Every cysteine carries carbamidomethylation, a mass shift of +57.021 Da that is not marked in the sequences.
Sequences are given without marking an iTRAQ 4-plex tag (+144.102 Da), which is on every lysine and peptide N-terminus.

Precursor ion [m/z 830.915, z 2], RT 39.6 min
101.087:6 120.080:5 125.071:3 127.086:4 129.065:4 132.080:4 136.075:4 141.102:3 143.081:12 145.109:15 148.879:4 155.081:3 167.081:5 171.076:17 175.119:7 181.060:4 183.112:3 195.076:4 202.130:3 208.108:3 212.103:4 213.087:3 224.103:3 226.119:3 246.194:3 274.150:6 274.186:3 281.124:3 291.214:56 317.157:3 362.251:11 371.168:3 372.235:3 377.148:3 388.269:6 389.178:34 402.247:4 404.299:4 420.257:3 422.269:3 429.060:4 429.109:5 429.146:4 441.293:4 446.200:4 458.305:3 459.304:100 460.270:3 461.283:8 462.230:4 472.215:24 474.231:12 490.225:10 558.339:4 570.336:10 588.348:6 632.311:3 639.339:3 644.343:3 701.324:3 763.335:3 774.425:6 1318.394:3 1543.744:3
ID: EDTPNSVWEPAK - 0.90
Formula: C68[13C]6H113N17[15N]2O24; Calculated monoisotopic mass: 1659.8348 Da; Explained intensity: 59%; Bonds covered: 9 of 11; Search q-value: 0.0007; From protein: Complement C1s subcomponent (C1S, P09871); Protein positions: 297-308; Species: Homo sapiens; Measured neutral mass: 1659.815 Da; Order not shown by the fragments: P4-N5, S6-V7
Interpreted peaks: 145.11 = whole tag, 212.10 = int PN, 274.15 = b1, 274.19 = y1-NH3, 291.21 = y1, 362.25 = y2, 371.17 = b2-H2O, 389.18 = b2, 441.29 = y3-H2O, 459.30 = y3, 462.23 = a3, 472.22 = b3-H2O, 490.23 = b3, 570.34 = y4-H2O, 588.35 = y4, 701.32 = b5, 774.43 = y5

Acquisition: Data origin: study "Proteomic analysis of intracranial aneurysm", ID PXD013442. Organism: Homo sapiens. Sample details: material: brain vessel tissue; groups in itraq mix: control and three intracranial aneurysm subgroups (pooled). Proteins were proteolysed with trypsin. Spectra from LTQ Orbitrap, fragmentation method HCD.